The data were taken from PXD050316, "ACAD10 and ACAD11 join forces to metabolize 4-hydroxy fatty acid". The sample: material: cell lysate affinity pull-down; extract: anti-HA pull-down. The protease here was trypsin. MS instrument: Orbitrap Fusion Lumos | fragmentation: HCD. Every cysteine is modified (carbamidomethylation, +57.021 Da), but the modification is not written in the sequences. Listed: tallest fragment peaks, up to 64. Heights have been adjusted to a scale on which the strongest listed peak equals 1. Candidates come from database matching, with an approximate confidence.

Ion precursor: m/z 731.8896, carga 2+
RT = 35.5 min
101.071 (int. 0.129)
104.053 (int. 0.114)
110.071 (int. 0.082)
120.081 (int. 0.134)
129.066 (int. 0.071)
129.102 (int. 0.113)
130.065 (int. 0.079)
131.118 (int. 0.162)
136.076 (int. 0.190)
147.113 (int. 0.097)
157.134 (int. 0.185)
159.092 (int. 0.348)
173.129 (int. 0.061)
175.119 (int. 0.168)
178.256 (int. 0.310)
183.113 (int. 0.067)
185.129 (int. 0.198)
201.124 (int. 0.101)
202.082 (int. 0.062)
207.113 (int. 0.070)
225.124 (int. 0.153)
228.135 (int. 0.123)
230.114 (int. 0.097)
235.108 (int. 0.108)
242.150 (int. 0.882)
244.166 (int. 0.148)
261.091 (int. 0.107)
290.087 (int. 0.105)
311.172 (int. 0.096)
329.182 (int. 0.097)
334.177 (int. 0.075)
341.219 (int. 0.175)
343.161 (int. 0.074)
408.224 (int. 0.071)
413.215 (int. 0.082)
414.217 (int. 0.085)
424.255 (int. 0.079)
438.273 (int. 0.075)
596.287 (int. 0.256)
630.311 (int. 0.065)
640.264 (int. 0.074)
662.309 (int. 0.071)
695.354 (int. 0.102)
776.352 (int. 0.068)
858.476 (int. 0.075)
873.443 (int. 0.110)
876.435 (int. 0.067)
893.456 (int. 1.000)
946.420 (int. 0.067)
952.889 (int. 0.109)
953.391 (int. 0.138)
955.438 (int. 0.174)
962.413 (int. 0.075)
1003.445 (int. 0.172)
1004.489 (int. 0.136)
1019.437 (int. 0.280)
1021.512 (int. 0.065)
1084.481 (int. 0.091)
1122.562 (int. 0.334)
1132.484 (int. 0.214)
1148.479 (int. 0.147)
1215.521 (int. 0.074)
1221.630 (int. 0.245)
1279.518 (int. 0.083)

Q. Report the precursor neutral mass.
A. The value is 1461.765 Da, the product of (m/z − 1.00728) and 2.

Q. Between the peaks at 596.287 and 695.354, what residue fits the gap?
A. The residue mass of valine (V) is 99.068, which matches the gap of 99.067.

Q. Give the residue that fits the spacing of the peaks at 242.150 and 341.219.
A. Here the gap is 99.069, a match for valine (V) with its residue mass of 99.068.

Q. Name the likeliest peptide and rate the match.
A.
1. LQVTQPTVGMNFK (0.99)

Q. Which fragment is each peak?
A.
101.071 Q immonium
104.053 M immonium
120.081 F immonium
129.102 y1-H2O
147.113 y1
173.129 int VT-CO
183.113 int VT-H2O
201.124 int VT
225.124 b2-NH3
228.135 int QV
230.114 int TQ
242.150 b2
311.172 int QVT-H2O
329.182 int QVT
341.219 b3
408.224 y3
424.255 b4-H2O
596.287 y5
695.354 y6
876.435 y8-NH3
893.456 y8
1004.489 y9-NH3
1021.512 y9
1122.562 y10
1221.630 y11

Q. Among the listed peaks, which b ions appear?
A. b2 and b3.

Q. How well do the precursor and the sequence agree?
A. Theory gives m/z 731.8898; the error is then -0.2 ppm.

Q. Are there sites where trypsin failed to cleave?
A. None were missed.

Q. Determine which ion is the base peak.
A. The ion y8 gives the peak at m/z 893.456; it corresponds to the last 8 residues (PTVGMNFK), charge 1+.